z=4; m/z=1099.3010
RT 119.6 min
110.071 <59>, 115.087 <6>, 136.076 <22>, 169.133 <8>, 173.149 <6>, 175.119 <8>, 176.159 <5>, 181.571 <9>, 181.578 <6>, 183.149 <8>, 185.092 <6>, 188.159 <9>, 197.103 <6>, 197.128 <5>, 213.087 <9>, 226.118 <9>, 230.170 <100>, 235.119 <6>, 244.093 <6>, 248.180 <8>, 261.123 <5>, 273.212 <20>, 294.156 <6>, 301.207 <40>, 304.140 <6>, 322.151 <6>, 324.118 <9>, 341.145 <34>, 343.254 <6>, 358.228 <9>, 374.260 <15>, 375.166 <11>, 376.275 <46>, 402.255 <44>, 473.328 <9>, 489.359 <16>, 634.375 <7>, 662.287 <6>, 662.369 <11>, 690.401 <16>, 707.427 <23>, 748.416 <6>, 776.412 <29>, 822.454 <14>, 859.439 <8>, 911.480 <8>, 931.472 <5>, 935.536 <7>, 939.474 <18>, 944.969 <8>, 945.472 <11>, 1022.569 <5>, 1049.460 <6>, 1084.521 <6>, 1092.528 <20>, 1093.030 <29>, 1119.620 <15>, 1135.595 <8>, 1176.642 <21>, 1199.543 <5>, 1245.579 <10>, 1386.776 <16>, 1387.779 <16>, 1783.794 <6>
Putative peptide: [TMT6plex]-ATPYNYPVPVRDDGNM[Oxidation]PDVPSHPQDPLGPSLDW[Dioxidation]LK[TMT6plex] (confidence 75%)
Fragment assignments:
110.071 <59> immonium H, 115.087 <6> ?, 136.076 <22> immonium Y, 169.133 <8> int(PV-CO), 173.149 <6> ?, 175.119 <8> ?, 176.159 <5> ?, 181.571 <9> ?, 181.578 <6> ?, 183.149 <8> ?, 185.092 <6> int(PS), 188.159 <9> ?, 197.103 <6> ?, 197.128 <5> int(PV), 213.087 <9> int(PD), 226.118 <9> int(PQ), 230.170 <100> cleaved tag, 235.119 <6> int(HP), 244.093 <6> int(QD), 248.180 <8> ?, 261.123 <5> int(PY), 273.212 <20> a(1)+, 294.156 <6> ?, 301.207 <40> b(1)+, 304.140 <6> int(PSH-H2O), 322.151 <6> int(PSH), 324.118 <9> ?, 341.145 <34> int(PQD), 343.254 <6> ?, 358.228 <9> ?, 374.260 <15> a(2)+, 375.166 <11> int(PYN), 376.275 <46> y(1)+, 402.255 <44> b(2)+, 473.328 <9> ?, 489.359 <16> y(2)+, 634.375 <7> a(4)+, 662.287 <6> int(PSHPQD), 662.369 <11> b(4)+, 690.401 <16> y(3)-NH3+, 707.427 <23> y(3)+, 748.416 <6> a(5)+, 776.412 <29> b(5)+, 822.454 <14> y(4)+, 859.439 <8> b(13)++, 911.480 <8> a(6)+, 931.472 <5> ?, 935.536 <7> y(5)+, 939.474 <18> b(6)+, 944.969 <8> b(15)++, 945.472 <11> b(15)++ isotope, 1022.569 <5> y(6)+, 1049.460 <6> ?, 1084.521 <6> ?, 1092.528 <20> b(28)+++, 1093.030 <29> ?, 1119.620 <15> y(7)+, 1135.595 <8> b(8)+, 1176.642 <21> y(8)+, 1199.543 <5> ?, 1245.579 <10> ?, 1386.776 <16> y(10)+, 1387.779 <16> y(10)+ isotope, 1783.794 <6> ?

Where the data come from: Organism of origin: Mus musculus. Cleaved with trypsin. Fragmentation was carried out by HCD, with Orbitrap Eclipse as the instrument.